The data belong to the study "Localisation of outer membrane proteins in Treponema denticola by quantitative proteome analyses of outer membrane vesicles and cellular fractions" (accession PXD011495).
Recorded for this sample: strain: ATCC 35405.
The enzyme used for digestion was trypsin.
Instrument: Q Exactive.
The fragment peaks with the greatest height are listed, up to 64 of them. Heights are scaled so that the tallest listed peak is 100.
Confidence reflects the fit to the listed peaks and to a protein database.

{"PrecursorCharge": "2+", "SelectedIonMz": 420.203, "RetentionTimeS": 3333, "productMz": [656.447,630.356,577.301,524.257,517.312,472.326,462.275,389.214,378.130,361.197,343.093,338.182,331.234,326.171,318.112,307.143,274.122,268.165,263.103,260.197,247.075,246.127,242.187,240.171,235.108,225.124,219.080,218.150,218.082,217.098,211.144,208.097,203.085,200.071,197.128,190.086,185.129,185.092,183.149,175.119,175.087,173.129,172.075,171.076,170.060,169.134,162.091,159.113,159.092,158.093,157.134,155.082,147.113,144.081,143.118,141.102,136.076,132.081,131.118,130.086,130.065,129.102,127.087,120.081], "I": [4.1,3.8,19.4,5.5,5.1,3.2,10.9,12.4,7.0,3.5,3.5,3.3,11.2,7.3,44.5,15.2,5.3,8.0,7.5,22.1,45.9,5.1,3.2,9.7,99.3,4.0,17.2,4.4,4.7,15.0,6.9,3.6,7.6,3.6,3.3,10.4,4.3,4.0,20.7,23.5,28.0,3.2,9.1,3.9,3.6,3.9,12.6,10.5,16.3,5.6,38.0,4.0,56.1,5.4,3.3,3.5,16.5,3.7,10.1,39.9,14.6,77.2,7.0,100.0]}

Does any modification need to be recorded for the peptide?
None.

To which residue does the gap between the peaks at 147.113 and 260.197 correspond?
Delta = 113.084; match: leucine or isoleucine (L/I) (residue mass 113.084).

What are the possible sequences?
1. DFDMAIK - near certain

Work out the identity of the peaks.
imm F at 120.081; y1-H2O at 129.102; y1-NH3 at 130.086; y1 at 147.113; a2 at 235.108; y2-H2O at 242.187; y2 at 260.197; b2 at 263.103; internal DMA at 318.112; y3 at 331.234; b3 at 378.130; y4 at 462.275; y5 at 577.301

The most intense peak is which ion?
The peak at m/z 120.081 comes from imm F, that is, the immonium ion of phenylalanine.

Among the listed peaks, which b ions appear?
b2 and b3.

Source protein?
TPR domain protein (TDE_0430, Q73QL3), residues 301 to 307; it is shared, with other genes numbering 1.

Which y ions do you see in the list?
y1, y2, y3, y4 and y5.